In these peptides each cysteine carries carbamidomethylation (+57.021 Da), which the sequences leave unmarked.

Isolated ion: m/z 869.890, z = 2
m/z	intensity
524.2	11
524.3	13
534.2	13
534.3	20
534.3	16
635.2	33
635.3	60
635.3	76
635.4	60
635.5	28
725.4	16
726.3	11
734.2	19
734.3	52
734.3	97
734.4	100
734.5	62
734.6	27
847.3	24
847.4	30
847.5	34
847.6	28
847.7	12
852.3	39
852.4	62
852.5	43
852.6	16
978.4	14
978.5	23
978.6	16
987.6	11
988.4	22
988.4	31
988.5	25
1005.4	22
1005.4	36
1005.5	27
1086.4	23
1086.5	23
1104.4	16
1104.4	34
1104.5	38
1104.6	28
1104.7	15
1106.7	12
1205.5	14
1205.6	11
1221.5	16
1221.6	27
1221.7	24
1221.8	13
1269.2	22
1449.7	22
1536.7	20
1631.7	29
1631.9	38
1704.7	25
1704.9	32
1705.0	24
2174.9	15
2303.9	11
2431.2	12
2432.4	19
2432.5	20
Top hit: SDSNNDQMIVTNLCK, 99%
Modified residues: only the fixed ones
Formula: C68H115N21O28S2
Calculated mass: 1737.7662 Da
Intensity explained: 28%
Cleavages seen: 9 of 14
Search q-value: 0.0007
Annotation:
mz,ion
534.3,y4+
635.3,y5+
734.4,y6+
847.5,y7+
978.5,y8+
1106.7,y9+
1221.6,y10+
1449.7,y12+
725.4,y12++
1536.7,y13+
1005.4,b9+
1104.5,b10+
1205.5,b11+
987.6,b9-H2O+
988.4,b9-NH3+
1086.5,b10-H2O+

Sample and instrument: The study's record names Mycoplasmoides genitalium G37 and Mycoplasma mycoides subsp. capri str. GM12. Sample details: strain: JCVI-Syn3A; material: membrane-enriched cell fraction; genotype: synthetic minimal genome; medium: SP4 medium with 3 mg/mL maltose; time: stationary phase; extract: trypsin/Lys-C digest, C18 cleanup. The proteins underwent trypsin digestion. Tandem mass spectra were obtained on LTQ Orbitrap Velos Pro. MS2 resolution: low (0.5 m/z tolerance).